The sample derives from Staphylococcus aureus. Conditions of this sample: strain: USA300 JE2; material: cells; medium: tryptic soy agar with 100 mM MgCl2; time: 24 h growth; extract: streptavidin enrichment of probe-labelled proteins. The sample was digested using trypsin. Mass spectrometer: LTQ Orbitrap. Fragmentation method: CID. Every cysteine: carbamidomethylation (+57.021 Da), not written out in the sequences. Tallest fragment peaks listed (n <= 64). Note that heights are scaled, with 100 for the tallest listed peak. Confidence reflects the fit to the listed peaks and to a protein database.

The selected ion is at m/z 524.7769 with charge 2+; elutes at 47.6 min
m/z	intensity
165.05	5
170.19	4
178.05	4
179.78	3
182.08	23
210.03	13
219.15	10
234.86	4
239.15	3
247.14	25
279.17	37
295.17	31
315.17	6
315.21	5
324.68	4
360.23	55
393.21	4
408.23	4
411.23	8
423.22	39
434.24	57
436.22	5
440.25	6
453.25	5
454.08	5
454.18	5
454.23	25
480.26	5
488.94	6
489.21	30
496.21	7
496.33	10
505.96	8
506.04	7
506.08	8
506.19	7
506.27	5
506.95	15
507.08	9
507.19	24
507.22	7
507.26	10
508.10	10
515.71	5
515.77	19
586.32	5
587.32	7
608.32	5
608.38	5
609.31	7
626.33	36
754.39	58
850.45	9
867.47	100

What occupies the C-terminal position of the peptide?
Residue: tyrosine (Y).

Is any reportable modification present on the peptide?
Nope.

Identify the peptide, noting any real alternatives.
QLPTWQLY
Est. probability: 0.95

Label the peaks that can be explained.
182.08 is y1, 295.17 is y2, 423.22 is y3, 440.25 is b4, 515.77 is parent-H2O 2+, 608.32 is b5-H2O, 609.31 is y4, 626.33 is b5, 754.39 is b6, 850.45 is b7-NH3, 867.47 is b7

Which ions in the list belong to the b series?
b4, b5, b6 and b7.

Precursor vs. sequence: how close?
The calculated m/z equals 524.7767; accordingly, the error equals +0.3 ppm.

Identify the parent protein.
Uncharacterized protein (D7S40_13380, A0A641A613), residues 93 to 100; number of other genes with the same peptide: 4.

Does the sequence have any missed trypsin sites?
There are none.